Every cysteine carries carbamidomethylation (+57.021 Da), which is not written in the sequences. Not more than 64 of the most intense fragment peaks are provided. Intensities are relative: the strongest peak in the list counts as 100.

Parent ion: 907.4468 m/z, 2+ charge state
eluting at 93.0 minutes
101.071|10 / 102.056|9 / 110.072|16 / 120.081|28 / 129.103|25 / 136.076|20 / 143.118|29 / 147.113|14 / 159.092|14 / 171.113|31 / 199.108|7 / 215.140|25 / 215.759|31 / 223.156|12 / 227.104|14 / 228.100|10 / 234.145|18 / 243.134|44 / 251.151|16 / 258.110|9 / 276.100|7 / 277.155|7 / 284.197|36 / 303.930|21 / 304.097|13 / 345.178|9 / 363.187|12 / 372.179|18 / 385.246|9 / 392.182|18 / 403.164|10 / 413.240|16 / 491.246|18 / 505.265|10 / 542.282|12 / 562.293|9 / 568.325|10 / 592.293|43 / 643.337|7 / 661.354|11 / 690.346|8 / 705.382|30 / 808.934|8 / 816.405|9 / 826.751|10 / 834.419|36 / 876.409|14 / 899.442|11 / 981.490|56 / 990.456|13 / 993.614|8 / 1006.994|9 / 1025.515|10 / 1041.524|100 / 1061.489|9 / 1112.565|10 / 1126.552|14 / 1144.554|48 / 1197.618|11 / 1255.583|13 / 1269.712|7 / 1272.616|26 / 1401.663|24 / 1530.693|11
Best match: GILEEQYFELTQESK
Probability correct: 0.99
Elemental formula: C81H124N18O29
Mass error: +0.5 ppm
Intensity explained: 60%
Backbone bonds with an ion: 13 of 14
Protein match: Rho-associated protein kinase 1 (Rock1, P70335)
Residues: 907-921
Species: Mus musculus
Residues the ladder does not order: G1-I2
Annotation:
y8 981.490
y9 1144.554
int. LE 243.134
y5 592.293
y7 834.419
b3 284.197
b2 171.113
y6 705.382
a2 143.118
immonium F 120.081
y10 1272.616
y1-18 129.103
int. LT 215.140
y11 1401.663
immonium Y 136.076
y2 234.145
y4 491.246
int. LEE 372.179
b4 413.240
y9-18 1126.552
y1 147.113
y10-17 1255.583
b5 542.282
y3 363.187
y12 1530.693
immonium Q 101.071
immonium E 102.056
y3-18 345.178
a4 385.246
int. EQ 258.110
y7-18 816.405

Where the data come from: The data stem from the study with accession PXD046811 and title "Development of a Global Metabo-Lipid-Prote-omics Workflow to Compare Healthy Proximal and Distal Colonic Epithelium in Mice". Source species: Mus musculus. The sample: genotype: wild type; health: healthy. Peptides were generated by digestion with trypsin. MS instrument: Q Exactive HF-X | fragmentation: HCD.